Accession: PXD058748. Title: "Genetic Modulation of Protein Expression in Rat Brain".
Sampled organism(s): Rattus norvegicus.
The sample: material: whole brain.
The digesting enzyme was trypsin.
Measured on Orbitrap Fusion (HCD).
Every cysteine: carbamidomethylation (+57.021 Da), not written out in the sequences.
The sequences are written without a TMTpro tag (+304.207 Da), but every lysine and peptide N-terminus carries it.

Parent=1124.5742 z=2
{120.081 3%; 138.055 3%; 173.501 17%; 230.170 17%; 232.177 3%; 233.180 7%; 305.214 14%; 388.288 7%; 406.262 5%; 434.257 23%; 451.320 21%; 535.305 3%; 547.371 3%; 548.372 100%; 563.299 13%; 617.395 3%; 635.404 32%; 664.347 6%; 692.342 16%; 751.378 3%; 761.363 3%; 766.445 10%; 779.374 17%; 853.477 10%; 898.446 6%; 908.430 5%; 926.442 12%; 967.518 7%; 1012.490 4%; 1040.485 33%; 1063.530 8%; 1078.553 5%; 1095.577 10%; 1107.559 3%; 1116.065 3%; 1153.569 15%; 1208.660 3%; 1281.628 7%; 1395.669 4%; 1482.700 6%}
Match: EEESFNIQNSMSPK, 99%
Modified residues: only the fixed ones
Precursor mass error: +0.0 ppm
Matched intensity: 86%
Cleavages seen: 13 of 13
Organism: Rattus norvegicus
Measured neutral mass: 2247.134 Da
Fragment ions: y1 at 451.320, y2 at 548.372, y3 at 635.404, y4 at 766.445, y5 at 853.477, y6 at 967.518, y7 at 1095.577, y8 at 1208.660, b1 at 434.257, b2 at 563.299, b3 at 692.342, b4 at 779.374, b5 at 926.442, b6 at 1040.485, b7 at 1153.569, b8 at 1281.628, b9 at 1395.669, b10 at 1482.700, y3-H2O at 617.395, y7-NH3 at 1078.553, b4-H2O at 761.363, b5-H2O at 908.430, a1 at 406.262, a2 at 535.305, a3 at 664.347, a4 at 751.378, a5 at 898.446, a6 at 1012.490, parent-NH3++ at 1116.065, imm F at 120.081, whole tag at 305.214